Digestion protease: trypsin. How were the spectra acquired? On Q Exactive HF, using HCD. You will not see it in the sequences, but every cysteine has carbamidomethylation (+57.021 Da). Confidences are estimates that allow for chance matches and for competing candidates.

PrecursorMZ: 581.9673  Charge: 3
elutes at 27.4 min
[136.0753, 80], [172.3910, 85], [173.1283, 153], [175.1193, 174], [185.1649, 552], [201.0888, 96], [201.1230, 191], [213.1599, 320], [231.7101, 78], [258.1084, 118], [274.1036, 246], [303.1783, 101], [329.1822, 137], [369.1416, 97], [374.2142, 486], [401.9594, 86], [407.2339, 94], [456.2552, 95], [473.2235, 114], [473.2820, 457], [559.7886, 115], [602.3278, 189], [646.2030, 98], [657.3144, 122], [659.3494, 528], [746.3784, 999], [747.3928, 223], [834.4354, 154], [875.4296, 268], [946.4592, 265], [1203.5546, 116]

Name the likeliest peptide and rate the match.
1) LVSLQEQAESGEVAQR [0.99]

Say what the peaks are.
173.1283 internal SL-CO, 175.1193 y1, 185.1649 a2, 201.0888 internal AE, 201.1230 internal SL, 213.1599 b2, 258.1084 internal QE, 274.1036 internal ESG, 303.1783 y2, 329.1822 internal SLQ, 374.2142 y3, 456.2552 y4-NH3, 473.2820 y4, 602.3278 y5, 657.3144 y12-H2O(2+), 659.3494 y6, 746.3784 y7, 875.4296 y8, 946.4592 y9, 1203.5546 y11

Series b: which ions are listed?
b2.

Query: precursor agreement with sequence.
From the calculated m/z, 581.9672, an error of +0.1 ppm follows.